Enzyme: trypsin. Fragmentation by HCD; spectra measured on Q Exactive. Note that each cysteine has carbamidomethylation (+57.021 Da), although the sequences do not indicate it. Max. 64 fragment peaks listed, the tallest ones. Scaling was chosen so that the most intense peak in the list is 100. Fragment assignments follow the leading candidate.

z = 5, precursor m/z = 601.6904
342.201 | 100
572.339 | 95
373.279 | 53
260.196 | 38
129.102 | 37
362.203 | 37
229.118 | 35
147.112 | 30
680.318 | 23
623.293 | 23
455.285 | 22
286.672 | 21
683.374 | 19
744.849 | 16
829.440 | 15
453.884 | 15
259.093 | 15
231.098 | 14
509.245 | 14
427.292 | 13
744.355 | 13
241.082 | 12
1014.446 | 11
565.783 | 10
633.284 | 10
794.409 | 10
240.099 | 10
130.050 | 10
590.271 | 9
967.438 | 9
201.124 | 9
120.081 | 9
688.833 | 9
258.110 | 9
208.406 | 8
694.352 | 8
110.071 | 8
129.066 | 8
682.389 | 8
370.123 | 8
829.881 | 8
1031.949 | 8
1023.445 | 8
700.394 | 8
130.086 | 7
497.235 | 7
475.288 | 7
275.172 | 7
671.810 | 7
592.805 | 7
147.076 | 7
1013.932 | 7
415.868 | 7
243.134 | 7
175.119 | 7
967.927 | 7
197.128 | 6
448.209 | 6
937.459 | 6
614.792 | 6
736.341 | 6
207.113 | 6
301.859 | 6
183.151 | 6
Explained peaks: y1 = 147.112, y2 = 275.172, y3 = 362.203, y4 = 475.288, y5 = 572.339, y5 2+ = 286.672, y6 = 700.394, y7 = 829.440, b6 = 694.352, b9 2+ = 509.245, b10 2+ = 565.783, b11 2+ = 623.293, b11 3+ = 415.868, b12 2+ = 680.318, b12 3+ = 453.884, b13 2+ = 744.355, b17 2+ = 967.438, b18 2+ = 1031.949, y1-H2O = 129.102, y1-NH3 = 130.086, y6-H2O = 682.389, y6-NH3 = 683.374, b11-NH3 2+ = 614.792, b12-NH3 2+ = 671.810, b15-NH3 2+ = 829.881, b18-NH3 2+ = 1023.445, internal LS = 201.124, internal ID = 229.118, internal TE = 231.098, internal EQ-H2O = 240.099, internal EE-H2O = 241.082, internal EL = 243.134, internal EQ = 258.110, internal EE = 259.093, immonium H = 110.071
Candidate: KADELHHGEIDNQSTEEEIEQPLSQK
ID confidence: 99%
Modifications: none; Elemental formula: C125H198N36O50; Precursor mass error: +3.3 ppm; Explained intensity: 58%; Order taken from the database: K1-H6, H7-E9, S14-E17